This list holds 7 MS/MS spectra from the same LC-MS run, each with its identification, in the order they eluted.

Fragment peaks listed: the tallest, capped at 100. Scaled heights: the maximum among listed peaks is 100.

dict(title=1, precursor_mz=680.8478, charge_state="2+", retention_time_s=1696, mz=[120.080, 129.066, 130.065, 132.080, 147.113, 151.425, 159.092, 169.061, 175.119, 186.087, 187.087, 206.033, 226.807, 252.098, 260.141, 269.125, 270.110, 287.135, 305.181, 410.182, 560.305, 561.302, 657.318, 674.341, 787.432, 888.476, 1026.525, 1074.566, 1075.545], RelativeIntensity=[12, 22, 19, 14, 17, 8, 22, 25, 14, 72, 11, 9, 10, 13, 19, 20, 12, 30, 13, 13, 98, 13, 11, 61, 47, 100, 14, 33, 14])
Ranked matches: {"GQTWTINPSAGTK": "secure, 99%"}
Calculated monoisotopic mass: 1359.6783 Da
Bond coverage: 8 of 12
Peak identities:
888.476	y9
560.305	y6
186.087	b2
674.341	y7
787.432	y8
1074.566	y10
287.135	b3
169.061	b2-NH3
129.066	internal-AG
159.092	imm. W
269.125	b3-H2O
147.113	y1
305.181	y3
270.110	b3-NH3
657.318	y7-NH3

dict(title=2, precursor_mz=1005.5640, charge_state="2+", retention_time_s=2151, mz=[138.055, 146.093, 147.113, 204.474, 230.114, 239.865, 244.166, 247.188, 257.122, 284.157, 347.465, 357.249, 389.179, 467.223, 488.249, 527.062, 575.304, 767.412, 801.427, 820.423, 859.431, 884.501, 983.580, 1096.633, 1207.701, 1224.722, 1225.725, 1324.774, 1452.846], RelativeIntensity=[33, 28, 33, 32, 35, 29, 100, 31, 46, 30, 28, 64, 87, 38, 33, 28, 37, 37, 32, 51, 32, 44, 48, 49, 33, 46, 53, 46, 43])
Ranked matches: {"LSTQQQVQLVQYHVLPK selected as M+1": "probable, 85%", "something unlisted": "outside chance, 15%"}
Calculated monoisotopic mass: 2008.1106 Da
Bond coverage: 7 of 16
Peak identities:
244.166	y2
357.249	y3
1225.725	y10 iso1
1096.633	y9
983.580	y8
1224.722	y10
884.501	y7
767.412	b7-H2O
1207.701	y10-NH3
147.113	y1
284.157	b3-H2O

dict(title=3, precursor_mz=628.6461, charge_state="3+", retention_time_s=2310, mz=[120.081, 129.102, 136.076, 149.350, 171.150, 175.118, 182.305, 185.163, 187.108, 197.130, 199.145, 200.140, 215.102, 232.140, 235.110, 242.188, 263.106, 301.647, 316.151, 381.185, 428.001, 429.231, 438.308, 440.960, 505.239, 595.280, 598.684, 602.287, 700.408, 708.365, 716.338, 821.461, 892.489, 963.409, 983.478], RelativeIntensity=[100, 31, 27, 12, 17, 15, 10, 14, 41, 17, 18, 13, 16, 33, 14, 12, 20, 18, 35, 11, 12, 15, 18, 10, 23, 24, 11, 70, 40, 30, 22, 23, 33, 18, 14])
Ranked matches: {"DVATAHILAFENPSAN[+0.9840]GR": "probable, 95%"}
Calculated monoisotopic mass: 1882.9173 Da
Bond coverage: 10 of 17
Organism: Olea europaea
Peak identities:
120.081	imm. F
602.287	y6
187.108	a2
892.489	b9
232.140	y2
708.365	b7
595.280	b6
505.239	y5
821.461	b8
716.338	y7
301.647	y6 2+
215.102	b2
175.118	y1
381.185	internal-ATAH

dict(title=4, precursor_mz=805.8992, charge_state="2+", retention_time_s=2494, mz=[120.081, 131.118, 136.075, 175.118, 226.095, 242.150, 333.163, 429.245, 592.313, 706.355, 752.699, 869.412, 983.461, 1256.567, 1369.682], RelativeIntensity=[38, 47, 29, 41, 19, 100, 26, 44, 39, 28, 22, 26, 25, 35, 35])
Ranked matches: {"LQLSWNYNYGPAGK": "secure, 99%"}
Calculated monoisotopic mass: 1609.7889 Da
Bond coverage: 7 of 13
Organism: Olea europaea
Peak identities:
242.150	b2
429.245	y5
592.313	y6
1256.567	y11
136.075	imm. Y
706.355	y7
869.412	y8
983.461	y9

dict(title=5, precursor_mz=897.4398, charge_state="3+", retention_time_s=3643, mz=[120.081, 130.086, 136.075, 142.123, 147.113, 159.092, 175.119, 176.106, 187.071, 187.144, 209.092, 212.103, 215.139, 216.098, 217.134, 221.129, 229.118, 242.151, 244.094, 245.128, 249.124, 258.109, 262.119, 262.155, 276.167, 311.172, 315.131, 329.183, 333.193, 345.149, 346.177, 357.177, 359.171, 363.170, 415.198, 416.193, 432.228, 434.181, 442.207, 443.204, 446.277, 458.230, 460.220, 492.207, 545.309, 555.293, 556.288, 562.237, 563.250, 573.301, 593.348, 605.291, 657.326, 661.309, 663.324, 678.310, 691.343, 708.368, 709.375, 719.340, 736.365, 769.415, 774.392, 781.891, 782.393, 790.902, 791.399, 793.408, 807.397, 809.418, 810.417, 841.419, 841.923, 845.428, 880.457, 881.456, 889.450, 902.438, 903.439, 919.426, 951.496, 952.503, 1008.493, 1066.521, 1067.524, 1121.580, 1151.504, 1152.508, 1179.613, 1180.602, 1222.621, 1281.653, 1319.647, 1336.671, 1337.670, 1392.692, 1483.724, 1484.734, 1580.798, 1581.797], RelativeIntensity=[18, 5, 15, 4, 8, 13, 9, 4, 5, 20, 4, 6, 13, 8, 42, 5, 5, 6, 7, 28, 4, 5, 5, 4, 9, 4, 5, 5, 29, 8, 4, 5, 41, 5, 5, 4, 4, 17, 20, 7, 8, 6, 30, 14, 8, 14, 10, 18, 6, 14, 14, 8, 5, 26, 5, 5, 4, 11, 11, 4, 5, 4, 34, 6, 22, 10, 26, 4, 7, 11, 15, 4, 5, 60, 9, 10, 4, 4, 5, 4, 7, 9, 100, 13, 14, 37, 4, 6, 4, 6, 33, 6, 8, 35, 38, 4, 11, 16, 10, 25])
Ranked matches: {"FTNEIGEQYSIQTLDAATN[+0.9840]FIWK": "secure, 99%"}
Calculated monoisotopic mass: 2689.2912 Da
Bond coverage: 15 of 22
Peak identities:
333.193	y2
791.399	y6-H2O
120.081	imm. F
136.075	imm. Y
492.207	b4
1067.524	y9 iso1
593.348	y4
159.092	imm. W
1066.521	y9
708.368	y5
809.418	y6
881.456	y7 iso1
880.457	y7
147.113	y1
446.277	y3
605.291	b5
345.149	b3-H2O
951.496	y8
1152.508	b10-H2O iso1
363.170	b3
221.129	a2
130.086	y1-NH3
249.124	b2
1151.504	b10-H2O
919.426	b8
346.177	y5-NH3 2+
691.343	y5-NH3
1179.613	y10

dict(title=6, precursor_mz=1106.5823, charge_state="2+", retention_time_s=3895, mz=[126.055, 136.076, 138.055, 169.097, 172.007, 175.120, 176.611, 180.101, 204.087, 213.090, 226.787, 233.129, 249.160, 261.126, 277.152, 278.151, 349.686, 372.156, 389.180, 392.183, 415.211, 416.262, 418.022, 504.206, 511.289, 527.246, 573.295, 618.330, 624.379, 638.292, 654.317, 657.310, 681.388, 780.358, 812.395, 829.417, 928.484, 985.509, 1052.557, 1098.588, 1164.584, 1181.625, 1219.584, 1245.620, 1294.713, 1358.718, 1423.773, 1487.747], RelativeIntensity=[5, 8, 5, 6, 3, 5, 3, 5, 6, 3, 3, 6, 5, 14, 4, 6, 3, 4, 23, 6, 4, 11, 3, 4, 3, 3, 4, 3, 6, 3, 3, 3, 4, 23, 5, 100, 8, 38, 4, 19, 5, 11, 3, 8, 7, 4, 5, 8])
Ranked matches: {"QALGGSNIELMLGVPNSDLQR": "probable, 90%"}
Calculated monoisotopic mass: 2211.1318 Da
Bond coverage: 6 of 20
Organism: Olea europaea
Peak identities:
829.417	y7
985.509	y9
1098.588	y10
416.262	y3
928.484	y8
175.120	y1
812.395	y7-NH3
527.246	internal-PNSDL

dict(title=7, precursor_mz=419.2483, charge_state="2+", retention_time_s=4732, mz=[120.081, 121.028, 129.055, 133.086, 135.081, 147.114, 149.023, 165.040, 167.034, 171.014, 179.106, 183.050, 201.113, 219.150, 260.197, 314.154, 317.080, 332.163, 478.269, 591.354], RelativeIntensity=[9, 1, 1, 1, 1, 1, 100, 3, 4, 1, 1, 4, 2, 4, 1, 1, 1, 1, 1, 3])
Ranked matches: {"FVISMIK": "probable, 85%", "something unlisted": "outside chance, 15%"}
Calculated monoisotopic mass: 836.4830 Da
Bond coverage: 4 of 6
Peak identities:
120.081	imm. F
219.150	a2
591.354	y5
260.197	y2
147.114	y1
478.269	y4

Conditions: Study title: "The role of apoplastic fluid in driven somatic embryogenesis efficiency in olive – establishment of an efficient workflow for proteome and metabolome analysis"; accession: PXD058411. Biological source: Olea europaea subsp. europaea. Sample conditions: strain: cultivar Galega vulgar, embryogenic line; material: conditioned culture medium (secretome). Protease: trypsin. MS/MS acquired on Orbitrap Exploris 240.